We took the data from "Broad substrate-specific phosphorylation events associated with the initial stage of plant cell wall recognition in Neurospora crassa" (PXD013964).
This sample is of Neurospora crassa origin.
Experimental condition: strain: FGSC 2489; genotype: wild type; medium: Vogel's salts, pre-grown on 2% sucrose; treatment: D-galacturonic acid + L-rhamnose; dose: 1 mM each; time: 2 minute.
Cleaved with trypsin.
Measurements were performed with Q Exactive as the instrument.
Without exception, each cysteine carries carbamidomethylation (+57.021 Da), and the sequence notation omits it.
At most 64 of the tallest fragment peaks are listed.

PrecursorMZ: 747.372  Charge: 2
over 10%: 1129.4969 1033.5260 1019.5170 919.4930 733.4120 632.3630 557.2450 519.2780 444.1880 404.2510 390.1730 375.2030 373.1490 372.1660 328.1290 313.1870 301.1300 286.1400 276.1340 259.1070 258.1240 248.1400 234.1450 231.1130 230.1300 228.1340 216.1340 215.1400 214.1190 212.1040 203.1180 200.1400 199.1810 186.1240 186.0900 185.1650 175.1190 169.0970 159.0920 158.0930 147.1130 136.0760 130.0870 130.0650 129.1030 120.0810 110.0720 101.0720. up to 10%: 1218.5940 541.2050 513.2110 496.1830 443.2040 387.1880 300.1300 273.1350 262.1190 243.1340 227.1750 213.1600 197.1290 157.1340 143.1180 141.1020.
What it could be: {"QFNANWTIDGISK": 0.99}
Molecular formula: C67H100N18O21
Theoretical neutral mass: 1492.7310 Da
Explained intensity: 63%
Bonds covered: 10 of 12
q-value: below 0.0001
From protein: Phosphoribosylformylglycinamidine synthase (NCU08685, Q7S8V0)
Residues: 228-240
Peaks accounted for: 101.0720 -> a1; 120.0810 -> imm. F; 129.1030 -> y1-H2O; 130.0870 -> y1-NH3; 147.1130 -> y1; 159.0920 -> imm. W; 197.1290 -> int TI-H2O; 215.1400 -> int TI; 216.1340 -> y2-H2O; 234.1450 -> y2; 248.1400 -> a2; 258.1240 -> b2-H2O; 259.1070 -> b2-NH3; 262.1190 -> int FN; 273.1350 -> int NW-CO; 276.1340 -> b2; 286.1400 -> int IDG; 300.1300 -> int NAN; 301.1300 -> int NW; 372.1660 -> b3-H2O; 373.1490 -> b3-NH3; 387.1880 -> int TIDG; 390.1730 -> b3; 404.2510 -> y4; 443.2040 -> b4-H2O; 444.1880 -> b4-NH3; 519.2780 -> y5; 557.2450 -> b5-H2O; 632.3630 -> y6; 733.4120 -> y7; 919.4930 -> y8; 1033.5260 -> y9; 1129.4969 -> b10-H2O